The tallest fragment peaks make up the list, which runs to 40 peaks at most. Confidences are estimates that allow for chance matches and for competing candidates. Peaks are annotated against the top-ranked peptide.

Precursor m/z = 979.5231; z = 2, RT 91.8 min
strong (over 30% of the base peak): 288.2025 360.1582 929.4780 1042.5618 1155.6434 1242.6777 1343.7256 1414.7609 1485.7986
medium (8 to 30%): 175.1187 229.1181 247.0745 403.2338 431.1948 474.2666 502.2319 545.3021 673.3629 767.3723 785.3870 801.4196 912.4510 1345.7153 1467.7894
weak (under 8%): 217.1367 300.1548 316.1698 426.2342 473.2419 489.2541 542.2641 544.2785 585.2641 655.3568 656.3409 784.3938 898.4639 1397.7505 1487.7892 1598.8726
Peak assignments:
y1: 175.1187
b2: 229.1181
DM internal: 247.0745
y2: 288.2025
ADI internal: 300.1548
MLA internal: 316.1698
b3: 360.1582
y3: 403.2338
DMLA internal: 431.1948
b4: 473.2419
y4: 474.2666
b5: 544.2785
y5: 545.3021
y6-H2O: 655.3568
y6-NH3: 656.3409
y6: 673.3629
y7-NH3: 784.3938
b8-H2O: 785.3870
y7: 801.4196
b9-H2O: 898.4639
y8-NH3: 912.4510
y8: 929.4780
y9: 1042.5618
y10: 1155.6434
y11: 1242.6777
y12: 1343.7256
y13: 1414.7609
y14-H2O: 1467.7894
y14: 1485.7986
y15: 1598.8726
What it could be:
* IDMLAATSILQQQAADIR (high, 99%)
Modifications: none
Error: +0.7 ppm
Explained intensity: 91%
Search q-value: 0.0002
Protein match: V-type proton ATPase subunit H isoform X1 (409055, A0A7M7GF80)
Neutral mass: 1957.032 Da
Order not shown by the fragments: I1-D2

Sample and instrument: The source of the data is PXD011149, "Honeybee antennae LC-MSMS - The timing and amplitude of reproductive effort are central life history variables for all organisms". In terms of species, the sample is from Apis mellifera. Proteins were digested with trypsin. Acquisition instrument: Q Exactive.